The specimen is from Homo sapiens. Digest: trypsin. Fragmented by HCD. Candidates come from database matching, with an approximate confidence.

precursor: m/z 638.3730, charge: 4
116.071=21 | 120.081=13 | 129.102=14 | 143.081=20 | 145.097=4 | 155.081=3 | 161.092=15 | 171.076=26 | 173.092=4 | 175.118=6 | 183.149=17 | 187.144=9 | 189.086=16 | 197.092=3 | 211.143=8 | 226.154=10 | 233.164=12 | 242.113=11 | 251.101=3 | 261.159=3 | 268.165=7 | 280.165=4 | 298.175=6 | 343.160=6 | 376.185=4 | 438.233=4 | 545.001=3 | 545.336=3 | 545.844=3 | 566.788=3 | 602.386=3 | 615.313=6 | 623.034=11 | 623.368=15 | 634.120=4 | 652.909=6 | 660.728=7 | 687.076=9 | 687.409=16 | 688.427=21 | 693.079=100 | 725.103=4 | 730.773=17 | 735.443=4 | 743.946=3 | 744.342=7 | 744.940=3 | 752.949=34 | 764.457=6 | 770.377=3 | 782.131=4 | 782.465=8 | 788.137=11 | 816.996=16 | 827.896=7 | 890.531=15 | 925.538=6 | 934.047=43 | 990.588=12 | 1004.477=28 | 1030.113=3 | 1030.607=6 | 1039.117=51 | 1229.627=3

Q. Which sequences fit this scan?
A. STATLPLSFKEATLAKRFALKTR - almost certain

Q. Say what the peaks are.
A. 175.118 [y1], 735.443 [y6], 545.844 [y9++], 602.386 [y10++], 652.909 [y11++], 688.427 [y12++], 752.949 [y13++], 816.996 [y14++], 545.001 [y14+++], 890.531 [y15++], 934.047 [y16++], 623.034 [y16+++], 990.588 [y17++], 660.728 [y17+++], 1039.117 [y18++], 693.079 [y18+++], 730.773 [y19+++], 764.457 [y20+++], 788.137 [y21+++], 189.086 [b2], 743.946 [y13-H2O++], 925.538 [y16-NH3++], 1030.113 [y18-H2O++], 1030.607 [y18-NH3++], 171.076 [b2-H2O], 242.113 [b3-H2O], 343.160 [b4-H2O], 1229.627 [b12-NH3], 161.092 [a2], 634.120 [p-NH3++++], 145.097 [int. TA-CO], 155.081 [int. TA-H2O], 173.092 [int. TA], 183.149 [int. LP-CO], 211.143 [int. LP], 280.165 [int. PLS-H2O], 298.175 [int. PLS], 120.081 [F immonium], 545.336 [y14+++ 13C], 623.368 [y16+++ 13C]

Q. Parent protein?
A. Muscarinic acetylcholine receptor M3 (CHRM3, P20309), residues 450 to 472.